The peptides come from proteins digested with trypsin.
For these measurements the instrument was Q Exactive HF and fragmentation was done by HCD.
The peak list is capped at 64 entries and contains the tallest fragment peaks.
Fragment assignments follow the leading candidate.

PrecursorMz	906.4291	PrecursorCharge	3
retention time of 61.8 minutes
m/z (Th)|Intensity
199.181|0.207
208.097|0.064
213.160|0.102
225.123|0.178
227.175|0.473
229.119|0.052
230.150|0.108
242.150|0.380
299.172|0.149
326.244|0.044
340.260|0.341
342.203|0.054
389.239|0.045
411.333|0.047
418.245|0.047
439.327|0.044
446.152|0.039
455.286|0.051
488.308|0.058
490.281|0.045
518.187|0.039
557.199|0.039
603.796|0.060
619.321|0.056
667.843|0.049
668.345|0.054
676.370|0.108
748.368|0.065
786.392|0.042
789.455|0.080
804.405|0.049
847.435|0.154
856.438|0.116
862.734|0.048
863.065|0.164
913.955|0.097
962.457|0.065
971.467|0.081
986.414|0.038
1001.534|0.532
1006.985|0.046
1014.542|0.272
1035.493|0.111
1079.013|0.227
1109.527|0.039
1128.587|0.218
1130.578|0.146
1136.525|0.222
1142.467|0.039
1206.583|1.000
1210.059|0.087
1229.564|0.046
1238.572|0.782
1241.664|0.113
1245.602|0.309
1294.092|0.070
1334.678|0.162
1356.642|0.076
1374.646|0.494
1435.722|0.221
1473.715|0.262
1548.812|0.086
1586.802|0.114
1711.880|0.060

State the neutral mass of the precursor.
2716.265 Da, obtained as 3 × (m/z − 1.00728).

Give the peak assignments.
225.12,b2-NH3
229.12,int(VE)
230.15,int(TK)
242.15,b2
299.17,b3
490.28,y4
603.80,y10++
619.32,y5
667.84,y11++
668.35,y11++ 13C
748.37,y6
847.44,y7
856.44,y14++
913.96,y15++
962.46,y8
971.47,y16++
1006.99,y17++
1035.49,y18++
1079.01,y19++
1109.53,y9
1136.53,y20++
1206.58,y10
1210.06,y21++
1229.56,y22-H2O++
1238.57,y22++
1294.09,y23-NH3++
1334.68,y11
1435.72,y12
1548.81,y13
1711.88,y14

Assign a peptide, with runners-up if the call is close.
{"IQGFDSGADDYLTKPFDVEEMLAR": 0.99}
Probable co-eluting peptide: LLLVEDEPDLGMVLEK/2 at m/z 906.99, with b2 227.18, b3 340.26, y3 389.24, b4 439.33, y4 488.31, y6 676.37, y7 789.46, y9 1001.53, y10 1130.58, y11 1245.60, y12 1374.65, y13 1473.72, y14 1586.80